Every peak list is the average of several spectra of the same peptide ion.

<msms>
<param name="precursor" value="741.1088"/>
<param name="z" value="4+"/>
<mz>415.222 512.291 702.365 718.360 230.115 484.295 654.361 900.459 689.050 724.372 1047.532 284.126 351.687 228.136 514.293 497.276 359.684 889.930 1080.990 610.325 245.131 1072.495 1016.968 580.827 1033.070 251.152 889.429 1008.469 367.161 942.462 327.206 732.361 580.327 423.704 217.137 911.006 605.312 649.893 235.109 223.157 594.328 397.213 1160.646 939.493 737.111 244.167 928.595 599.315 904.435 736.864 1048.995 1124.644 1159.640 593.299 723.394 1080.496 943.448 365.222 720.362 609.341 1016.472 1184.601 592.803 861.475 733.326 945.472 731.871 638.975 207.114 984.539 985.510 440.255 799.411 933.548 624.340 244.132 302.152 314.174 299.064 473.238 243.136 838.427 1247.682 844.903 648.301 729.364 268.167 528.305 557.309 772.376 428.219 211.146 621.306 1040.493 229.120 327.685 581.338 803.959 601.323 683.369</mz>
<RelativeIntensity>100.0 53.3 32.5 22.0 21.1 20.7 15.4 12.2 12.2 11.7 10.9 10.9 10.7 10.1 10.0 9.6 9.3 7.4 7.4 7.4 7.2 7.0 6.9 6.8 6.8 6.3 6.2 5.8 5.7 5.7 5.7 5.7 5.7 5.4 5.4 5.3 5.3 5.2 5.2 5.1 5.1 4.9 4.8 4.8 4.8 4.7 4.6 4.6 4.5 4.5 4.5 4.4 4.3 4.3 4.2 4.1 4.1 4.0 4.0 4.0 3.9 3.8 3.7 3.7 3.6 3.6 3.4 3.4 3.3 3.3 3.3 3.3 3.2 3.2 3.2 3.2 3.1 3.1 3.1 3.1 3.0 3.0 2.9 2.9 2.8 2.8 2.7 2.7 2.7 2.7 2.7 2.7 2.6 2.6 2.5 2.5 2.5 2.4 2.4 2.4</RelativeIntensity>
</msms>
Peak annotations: y6 (799.411); y7 +T (900.459); y8 +F (1047.532); y9 +H (1184.601); y9++ (592.803); y14++ (838.427); y23+++ (904.435); b2 +HL (251.152); b14++ (772.376); b16++ +YA (889.429); b16+++ (593.299); b17+++ +H (638.975); b13-NH3++ (720.362); b15-H2O++ (844.903); a2 (223.157); precursor-NH3++++ (736.864); precursor-NH3++++ isotope (737.111); b16++ isotope (889.930)
Candidate: HLDDRKSTMMAGLSYAHFTQYGYLR
Match confidence: good, 90%
PTMs: none
Chemical formula: C131H197N37O38S2
Cleavages seen: 7 of 24
Protein: MltA-interacting protein (mipA, P0A908)
Residues the ladder does not order: H1-L2, D3-A11, G12-S14, Y15-A16, Q20-R25

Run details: In terms of species, the sample is from Escherichia coli. MS2 fragmentation method: HCD.